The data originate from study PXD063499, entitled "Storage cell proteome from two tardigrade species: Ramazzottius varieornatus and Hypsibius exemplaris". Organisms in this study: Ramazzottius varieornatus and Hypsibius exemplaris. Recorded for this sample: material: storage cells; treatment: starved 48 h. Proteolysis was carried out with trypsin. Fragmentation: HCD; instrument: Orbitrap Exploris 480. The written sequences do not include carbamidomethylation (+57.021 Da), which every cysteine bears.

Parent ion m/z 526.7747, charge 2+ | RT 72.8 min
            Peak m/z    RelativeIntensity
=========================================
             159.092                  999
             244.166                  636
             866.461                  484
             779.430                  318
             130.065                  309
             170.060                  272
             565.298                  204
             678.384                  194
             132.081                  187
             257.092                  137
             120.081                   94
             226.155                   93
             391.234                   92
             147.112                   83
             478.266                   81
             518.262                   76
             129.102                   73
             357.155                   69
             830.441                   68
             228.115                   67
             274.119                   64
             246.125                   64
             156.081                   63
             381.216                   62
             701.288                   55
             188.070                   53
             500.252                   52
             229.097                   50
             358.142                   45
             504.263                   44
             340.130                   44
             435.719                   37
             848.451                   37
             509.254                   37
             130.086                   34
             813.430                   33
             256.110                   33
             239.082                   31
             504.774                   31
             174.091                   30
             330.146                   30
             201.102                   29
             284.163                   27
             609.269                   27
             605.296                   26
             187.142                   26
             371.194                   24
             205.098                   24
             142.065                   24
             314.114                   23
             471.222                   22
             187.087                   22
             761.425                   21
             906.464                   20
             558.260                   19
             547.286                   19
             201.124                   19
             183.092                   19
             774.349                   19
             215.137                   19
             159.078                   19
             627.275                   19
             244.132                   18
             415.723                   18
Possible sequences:
- WSTLSSFPK (prob. 0.99)
Molecular formula: C50H73N11O14; Calculated monoisotopic mass: 1051.5338 Da; Mass error: +1.0 ppm; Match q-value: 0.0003; Taxon: Ramazzottius varieornatus; Neutral mass: 1051.535 Da
Annotation: immonium F at 120.081 | y1-H2O+ at 129.102 | y1-NH3+ at 130.086 | y1+ at 147.112 | immonium W at 159.092 | internal-TL-CO at 187.142 | internal-LS at 201.124 | internal-TL at 215.137 | y2-H2O+ at 226.155 | y2+ at 244.166 | a2+ at 246.125 | b2-H2O+ at 256.110 | b2+ at 274.119 | b3-H2O+ at 357.155 | y7-H2O++ at 381.216 | y3+ at 391.234 | y4+ at 478.266 | precursor-NH3++ at 518.262 | y5-H2O+ at 547.286 | y5+ at 565.298 | y6+ at 678.384 | y7-H2O+ at 761.425 | y7+ at 779.430 | y8-H2O+ at 848.451 | y8+ at 866.461